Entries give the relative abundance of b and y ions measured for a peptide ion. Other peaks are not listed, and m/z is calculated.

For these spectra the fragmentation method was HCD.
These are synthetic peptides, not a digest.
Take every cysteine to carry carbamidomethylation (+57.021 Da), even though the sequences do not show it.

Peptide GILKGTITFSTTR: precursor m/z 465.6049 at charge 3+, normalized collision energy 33
-----
171.113 [0.07] = b2
175.119 [0.13] = y1
276.167 [0.08] = y2
284.197 [0.04] = b3
306.161 [0.04] = y5++
377.214 [0.26] = y3
464.246 [1.00] = y4
469.313 [0.03] = b5
556.309 [0.03] = y10++
570.361 [0.26] = b6
611.315 [0.71] = y5
683.445 [0.16] = b7
712.362 [0.25] = y6
784.493 [0.05] = b8
825.446 [0.01] = y7
983.516 [0.06] = y9
-----

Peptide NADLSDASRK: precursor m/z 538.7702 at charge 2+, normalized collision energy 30
-----
147.113 [0.15] = y1
186.087 [0.88] = b2
301.114 [0.47] = b3
332.175 [0.02] = y6++
388.717 [0.16] = y7++
390.246 [0.07] = y3
414.198 [0.09] = b4
446.230 [0.27] = y8++
461.283 [0.24] = y4
481.749 [0.23] = y9++
501.230 [0.03] = b5
576.310 [0.29] = y5
616.257 [0.02] = b6
663.342 [1.00] = y6
776.426 [0.53] = y7
891.453 [0.95] = y8
962.490 [0.06] = y9
-----

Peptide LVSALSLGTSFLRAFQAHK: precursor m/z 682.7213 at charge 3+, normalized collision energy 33
-----
147.113 [0.09] = y1
213.160 [0.34] = b2
284.172 [0.11] = y2
300.192 [0.07] = b3
355.209 [0.05] = y3
371.229 [0.04] = b4
483.267 [0.01] = y4
559.317 [0.02] = y9++
602.833 [0.02] = y10++
630.336 [0.02] = y5
653.357 [0.05] = y11++
681.867 [0.25] = y12++
701.373 [0.02] = y6
738.410 [0.15] = y13++
781.926 [0.46] = y14++
838.468 [0.24] = y15++
857.474 [0.05] = y7
873.986 [0.17] = y16++
917.502 [1.00] = y17++
967.036 [0.07] = y18++
1362.728 [0.05] = y12
-----

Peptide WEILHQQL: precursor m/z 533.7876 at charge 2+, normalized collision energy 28
-----
132.102 [0.32] = y1
260.160 [0.09] = y2
316.129 [0.65] = b2
404.211 [0.17] = b6++
429.213 [0.13] = b3
525.278 [1.00] = y4
638.362 [0.33] = y5
679.356 [0.10] = b5
751.446 [0.97] = y6
880.489 [0.58] = y7
-----

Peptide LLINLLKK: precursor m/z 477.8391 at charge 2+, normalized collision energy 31
-----
147.113 [0.09] = y1
227.175 [0.46] = b2
275.208 [0.18] = y2
340.259 [0.02] = b3
364.755 [0.11] = y6++
388.292 [0.10] = y3
421.297 [0.16] = y7++
454.302 [0.19] = b4
501.376 [0.09] = y4
567.386 [0.06] = b5
615.419 [0.38] = y5
728.503 [1.00] = y6
841.587 [0.25] = y7
-----

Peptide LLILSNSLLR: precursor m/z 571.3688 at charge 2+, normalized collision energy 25
-----
175.119 [0.04] = y1
227.175 [1.00] = b2
288.203 [0.03] = y2
340.259 [0.40] = b3
401.287 [0.02] = y3
401.743 [0.02] = y7++
453.344 [0.07] = b4
458.285 [0.24] = y8++
488.319 [0.04] = y4
514.827 [0.04] = y9++
540.376 [0.02] = b5
602.362 [0.12] = y5
689.394 [0.68] = y6
802.478 [0.71] = y7
915.562 [0.65] = y8
1028.646 [0.03] = y9
-----

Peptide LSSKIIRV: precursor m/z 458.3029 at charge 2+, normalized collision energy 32
-----
118.086 [0.02] = y1
201.123 [0.19] = b2
274.187 [0.08] = y2
314.729 [0.18] = y5++
358.245 [0.36] = y6++
387.271 [0.41] = y3
399.763 [0.11] = b7++
401.761 [0.95] = y7++
416.250 [0.06] = b4
500.355 [1.00] = y4
529.334 [0.03] = b5
628.450 [0.33] = y5
715.482 [0.70] = y6
802.515 [0.53] = y7
-----

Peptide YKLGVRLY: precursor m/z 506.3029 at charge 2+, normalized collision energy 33
-----
182.081 [0.14] = y1
292.166 [0.13] = b2
295.165 [0.01] = y2
405.250 [0.07] = b3
424.771 [0.13] = y7++
451.266 [0.02] = y3
550.335 [0.04] = y4
607.356 [0.39] = y5
720.440 [1.00] = y6
848.535 [0.07] = y7
-----

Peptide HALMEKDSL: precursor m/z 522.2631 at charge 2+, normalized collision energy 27
-----
110.071 [0.50] = immonium H
209.103 [1.00] = b2
219.134 [0.20] = y2
322.187 [0.20] = b3
413.200 [0.50] = b7++
453.228 [0.10] = b4
456.716 [0.70] = b8++
462.256 [0.20] = y4
582.270 [0.20] = b5
591.298 [0.10] = y5
710.365 [0.20] = b6
722.339 [0.20] = y6
825.392 [0.20] = b7
835.423 [0.80] = y7
906.460 [0.50] = y8
-----